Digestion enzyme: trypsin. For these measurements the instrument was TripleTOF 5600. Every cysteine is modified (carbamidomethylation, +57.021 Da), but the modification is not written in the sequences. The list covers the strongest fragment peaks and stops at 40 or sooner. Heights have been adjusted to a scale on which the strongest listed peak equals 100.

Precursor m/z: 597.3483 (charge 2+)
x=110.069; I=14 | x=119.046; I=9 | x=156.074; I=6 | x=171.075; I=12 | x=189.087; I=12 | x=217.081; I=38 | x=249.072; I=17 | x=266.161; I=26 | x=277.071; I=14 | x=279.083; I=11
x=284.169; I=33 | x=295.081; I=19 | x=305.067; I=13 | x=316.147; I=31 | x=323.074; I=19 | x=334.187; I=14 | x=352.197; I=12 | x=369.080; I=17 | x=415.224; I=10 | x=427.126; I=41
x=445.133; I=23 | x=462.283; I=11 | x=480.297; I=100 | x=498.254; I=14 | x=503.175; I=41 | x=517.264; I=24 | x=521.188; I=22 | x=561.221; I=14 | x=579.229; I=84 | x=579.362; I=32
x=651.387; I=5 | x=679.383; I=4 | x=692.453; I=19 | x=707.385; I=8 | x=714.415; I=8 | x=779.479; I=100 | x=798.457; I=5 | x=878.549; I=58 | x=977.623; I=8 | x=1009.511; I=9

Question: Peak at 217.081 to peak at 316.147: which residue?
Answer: The interval measures 99.066 and matches valine (V), residue mass 99.068.

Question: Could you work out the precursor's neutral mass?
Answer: Neutral mass = 2 × (m/z − 1.00728) = 1192.682 Da.

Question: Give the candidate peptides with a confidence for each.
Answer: TDVVSLVPVHK
P(correct): 99%
Runners-up: none

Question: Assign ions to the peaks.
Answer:
- y2, 284.169
- y4, 480.297
- y5, 579.362
- y6, 692.453
- y7, 779.479
- y8, 878.549
- y9, 977.623
- b2, 217.081
- b3, 316.147
- b4, 415.224
- b7, 714.415
- y2-H2O, 266.161
- y4-H2O, 462.283
- a2, 189.087
- internal-PVH, 334.187
- immonium H, 110.069

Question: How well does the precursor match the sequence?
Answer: Calc. m/z 597.3481, error +0.4 ppm.